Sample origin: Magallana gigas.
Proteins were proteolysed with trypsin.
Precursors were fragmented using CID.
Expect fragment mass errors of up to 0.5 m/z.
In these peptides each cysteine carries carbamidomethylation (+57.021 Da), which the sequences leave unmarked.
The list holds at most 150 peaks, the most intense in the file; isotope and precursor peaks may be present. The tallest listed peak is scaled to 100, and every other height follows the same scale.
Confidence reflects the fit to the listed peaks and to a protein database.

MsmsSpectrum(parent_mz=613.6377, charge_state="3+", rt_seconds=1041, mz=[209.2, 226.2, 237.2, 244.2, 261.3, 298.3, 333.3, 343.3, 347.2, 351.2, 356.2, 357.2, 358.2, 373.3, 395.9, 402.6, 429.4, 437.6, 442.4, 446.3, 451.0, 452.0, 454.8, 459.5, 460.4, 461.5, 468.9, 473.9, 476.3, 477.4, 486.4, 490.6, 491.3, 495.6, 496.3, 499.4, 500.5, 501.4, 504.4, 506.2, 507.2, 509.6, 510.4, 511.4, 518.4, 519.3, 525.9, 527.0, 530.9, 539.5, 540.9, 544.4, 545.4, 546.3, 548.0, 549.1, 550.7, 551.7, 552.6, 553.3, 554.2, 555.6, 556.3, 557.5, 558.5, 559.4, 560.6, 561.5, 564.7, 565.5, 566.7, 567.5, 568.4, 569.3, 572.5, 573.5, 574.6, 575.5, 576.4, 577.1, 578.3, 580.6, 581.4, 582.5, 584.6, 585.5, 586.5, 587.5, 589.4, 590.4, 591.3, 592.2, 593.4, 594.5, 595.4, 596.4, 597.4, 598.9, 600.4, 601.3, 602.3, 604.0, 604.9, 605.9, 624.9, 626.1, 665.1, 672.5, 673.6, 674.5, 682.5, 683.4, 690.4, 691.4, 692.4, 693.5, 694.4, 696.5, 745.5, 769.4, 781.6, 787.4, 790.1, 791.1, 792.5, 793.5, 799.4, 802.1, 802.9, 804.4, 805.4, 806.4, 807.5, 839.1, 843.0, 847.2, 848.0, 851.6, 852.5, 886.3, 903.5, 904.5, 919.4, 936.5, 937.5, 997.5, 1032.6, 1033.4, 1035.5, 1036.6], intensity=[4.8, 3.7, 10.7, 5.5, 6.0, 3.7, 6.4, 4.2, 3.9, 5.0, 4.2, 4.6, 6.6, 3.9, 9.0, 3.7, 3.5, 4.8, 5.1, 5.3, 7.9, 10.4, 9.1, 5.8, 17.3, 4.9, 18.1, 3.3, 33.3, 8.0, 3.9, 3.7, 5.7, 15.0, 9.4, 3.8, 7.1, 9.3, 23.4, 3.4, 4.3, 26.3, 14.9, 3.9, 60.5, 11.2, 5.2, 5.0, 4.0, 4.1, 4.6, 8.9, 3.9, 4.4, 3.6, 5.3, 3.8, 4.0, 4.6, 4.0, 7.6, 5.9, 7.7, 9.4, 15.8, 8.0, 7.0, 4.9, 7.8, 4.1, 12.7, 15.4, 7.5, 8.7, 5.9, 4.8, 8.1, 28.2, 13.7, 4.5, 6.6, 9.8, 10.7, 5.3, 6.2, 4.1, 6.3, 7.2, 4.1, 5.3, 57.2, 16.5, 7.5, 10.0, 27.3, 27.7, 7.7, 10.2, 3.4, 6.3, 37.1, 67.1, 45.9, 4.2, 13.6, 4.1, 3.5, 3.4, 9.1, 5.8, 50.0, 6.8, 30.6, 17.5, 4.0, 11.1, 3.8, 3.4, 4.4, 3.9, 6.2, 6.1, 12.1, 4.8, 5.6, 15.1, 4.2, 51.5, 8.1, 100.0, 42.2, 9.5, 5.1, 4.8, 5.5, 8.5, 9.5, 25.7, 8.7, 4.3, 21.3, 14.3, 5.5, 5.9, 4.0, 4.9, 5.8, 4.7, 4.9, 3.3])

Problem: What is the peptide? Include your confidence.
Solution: HVNKDVNEVNVDSQNK
Assignment confidence: secure

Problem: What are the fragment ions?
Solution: 209.2 -> a2 | 237.2 -> b2 | 351.2 -> b3 | 468.9 -> b8++ | 476.3 -> y4 | 477.4 -> y4 M+1 | 518.4 -> b9++ | 575.5 -> b10++ | 591.3 -> y5 | 592.2 -> y5 M+1 | 594.5 -> b5 | 624.9 -> b11++ | 682.5 -> b12++ | 690.4 -> y6 | 691.4 -> y6 M+1 | 693.5 -> b6 | 694.4 -> b6 M+1 | 790.1 -> b14++ | 802.1 -> y14++ | 804.4 -> y7 | 805.4 -> y7 M+1 | 847.2 -> b15++ | 851.6 -> y15++ | 903.5 -> y8 | 904.5 -> y8 M+1 | 936.5 -> b8 | 937.5 -> b8 M+1 | 1032.6 -> y9 | 1033.4 -> y9 M+1 | 1035.5 -> b9 | 1036.6 -> b9 M+1

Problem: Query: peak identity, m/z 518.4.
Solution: It is b9++ at m/z 518.4: the first 9 residues (HVNKDVNEV), charge 2+.

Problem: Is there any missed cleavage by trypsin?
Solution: Yes, 1: after K4.